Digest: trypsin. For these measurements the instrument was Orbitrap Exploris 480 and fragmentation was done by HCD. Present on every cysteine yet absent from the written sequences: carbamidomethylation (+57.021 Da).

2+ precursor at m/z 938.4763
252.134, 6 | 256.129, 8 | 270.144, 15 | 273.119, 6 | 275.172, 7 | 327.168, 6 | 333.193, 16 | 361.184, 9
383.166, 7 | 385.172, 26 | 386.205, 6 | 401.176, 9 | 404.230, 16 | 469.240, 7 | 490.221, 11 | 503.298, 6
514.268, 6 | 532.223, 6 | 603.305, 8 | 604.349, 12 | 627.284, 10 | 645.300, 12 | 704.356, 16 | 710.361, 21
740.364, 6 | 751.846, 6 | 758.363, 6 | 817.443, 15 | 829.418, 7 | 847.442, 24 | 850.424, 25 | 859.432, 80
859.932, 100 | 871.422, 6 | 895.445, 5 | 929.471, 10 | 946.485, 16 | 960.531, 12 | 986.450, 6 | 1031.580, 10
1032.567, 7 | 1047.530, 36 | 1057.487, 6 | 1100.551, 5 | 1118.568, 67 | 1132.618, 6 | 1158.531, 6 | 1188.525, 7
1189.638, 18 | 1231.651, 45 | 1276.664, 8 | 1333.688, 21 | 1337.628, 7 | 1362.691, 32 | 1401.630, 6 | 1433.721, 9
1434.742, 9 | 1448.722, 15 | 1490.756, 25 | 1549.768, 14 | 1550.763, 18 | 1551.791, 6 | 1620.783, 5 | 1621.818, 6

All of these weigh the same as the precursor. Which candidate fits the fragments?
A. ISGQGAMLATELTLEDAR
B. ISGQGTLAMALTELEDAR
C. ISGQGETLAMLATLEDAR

A, that is, ISGQGAMLATELTLEDAR. Ion matches (b and y): 16 for A, 8 for B and 7 for C.

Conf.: 0.99
Interpreted peaks:
internal SGQ	273.12
y3	361.18
b4	386.21
y4	490.22
b6	514.27
y5	603.31
b7-H2O	627.28
b7	645.30
y6	704.36
b8-H2O	740.36
y7	817.44
b9	829.42
p-H2O^2	929.47
y8	946.49
y9	1047.53
y10-H2O	1100.55
y10	1118.57
y11	1231.65
y12	1362.69
y13	1433.72
y14	1490.76